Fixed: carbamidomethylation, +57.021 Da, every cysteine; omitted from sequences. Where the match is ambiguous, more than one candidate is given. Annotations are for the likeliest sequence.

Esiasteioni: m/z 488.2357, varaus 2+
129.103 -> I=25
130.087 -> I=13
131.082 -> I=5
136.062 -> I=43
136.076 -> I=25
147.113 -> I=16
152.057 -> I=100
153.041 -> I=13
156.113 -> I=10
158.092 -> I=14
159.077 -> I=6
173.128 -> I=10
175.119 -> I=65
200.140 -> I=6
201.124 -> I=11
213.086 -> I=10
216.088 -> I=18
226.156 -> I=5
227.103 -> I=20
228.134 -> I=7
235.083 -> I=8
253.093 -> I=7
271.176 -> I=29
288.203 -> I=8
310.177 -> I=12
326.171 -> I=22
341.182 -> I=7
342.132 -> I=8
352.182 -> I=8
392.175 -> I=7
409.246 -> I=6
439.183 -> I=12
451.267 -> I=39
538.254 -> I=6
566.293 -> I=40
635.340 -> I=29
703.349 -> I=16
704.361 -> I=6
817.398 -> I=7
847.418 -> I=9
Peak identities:
| m/z | ion |
|---|---|
| 175.119 | y1 +R |
| 288.203 | y2 +L |
| 451.267 | y3 +Y |
| 566.293 | y4 +D |
| 703.349 | y5 +H |
| 352.182 | y5²⁺ |
| 817.398 | y6 +N |
| 159.077 | b2 +AS |
| 158.092 | y1-NH3 |
| 271.176 | y2-NH3 |
| 131.082 | a2 |
| 136.076 | Imm-Y |
Top candidate: ASNHDYLR
ID confidence: very strong
Molecular formula: C41H62N14O14
Monoisotopic mass: 974.4570 Da
Precursor mass error: -0.1 ppm
Share of listed intensity explained: 37%
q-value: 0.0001
Observed mass: 974.457 Da
Residues the ladder does not order: A1-S2
Likely co-fragmented peptide: KPDPEVYK, 2+, precursor 488.26. Ions: y1 147.113, b2 226.156, y2 310.177, b3 341.182, y3 409.246, y5 635.340, y7 847.418

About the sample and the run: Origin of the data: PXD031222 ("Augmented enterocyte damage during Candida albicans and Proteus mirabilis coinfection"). Species in the dataset: Candida albicans and Proteus mirabilis HI4320. The sample: strain: HI4320; medium: KBM cell culture medium; treatment: none (unconditioned medium); time: 5 h. Proteins were subjected to digestion with trypsin. The spectra were recorded on Q Exactive HF.